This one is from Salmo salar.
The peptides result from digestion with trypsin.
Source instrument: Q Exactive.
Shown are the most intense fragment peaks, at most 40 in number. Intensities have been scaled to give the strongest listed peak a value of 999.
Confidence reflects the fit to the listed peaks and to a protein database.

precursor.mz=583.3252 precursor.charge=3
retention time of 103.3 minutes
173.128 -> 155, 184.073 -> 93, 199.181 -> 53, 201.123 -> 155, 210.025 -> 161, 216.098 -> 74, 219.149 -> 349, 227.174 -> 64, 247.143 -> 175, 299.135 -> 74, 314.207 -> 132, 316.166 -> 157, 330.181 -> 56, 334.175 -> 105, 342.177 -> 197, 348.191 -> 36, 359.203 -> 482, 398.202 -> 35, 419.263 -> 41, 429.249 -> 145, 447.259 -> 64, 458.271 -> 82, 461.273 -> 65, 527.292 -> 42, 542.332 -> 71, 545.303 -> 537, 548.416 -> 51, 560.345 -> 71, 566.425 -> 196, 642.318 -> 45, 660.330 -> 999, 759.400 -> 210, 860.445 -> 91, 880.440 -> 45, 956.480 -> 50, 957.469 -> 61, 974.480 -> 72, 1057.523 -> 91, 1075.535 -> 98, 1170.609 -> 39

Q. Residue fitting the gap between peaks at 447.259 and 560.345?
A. It works out to 113.086, which fits leucine or isoleucine (L/I) (residue mass 113.084).

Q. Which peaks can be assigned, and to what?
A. {"y3": 359.203, "y4": 458.271, "y5": 545.303, "y6": 660.330, "y7": 759.400, "y8": 860.445, "y9": 974.480, "y10": 1075.535, "b2": 247.143, "b3": 334.175, "b4": 447.259, "b5": 560.345, "y3-NH3": 342.177, "y5-H2O": 527.292, "y6-H2O": 642.318, "y9-H2O": 956.480, "y9-NH3": 957.469, "y10-H2O": 1057.523, "y11-H2O": 1170.609, "b3-H2O": 316.166, "b4-H2O": 429.249, "b5-H2O": 542.332, "a2": 219.149, "a4": 419.263, "int(SI-CO)": 173.128, "int(II-CO)": 199.181, "int(SI)": 201.123, "int(TN)": 216.098, "int(II)": 227.174, "int(SII)": 314.207, "int(FSI-H2O)": 330.181, "int(FSI)": 348.191, "int(FSII)": 461.273}

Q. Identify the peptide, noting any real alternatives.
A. VFSIIITNTVDSVPSR [99%]

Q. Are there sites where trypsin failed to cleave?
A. It has none.

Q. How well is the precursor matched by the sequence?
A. Using the theoretical m/z of 583.3245, one obtains an error of +1.2 ppm.

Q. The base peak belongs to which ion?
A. The ion at m/z 660.330 is y6, corresponding to the last 6 residues (DSVPSR), charge 1+.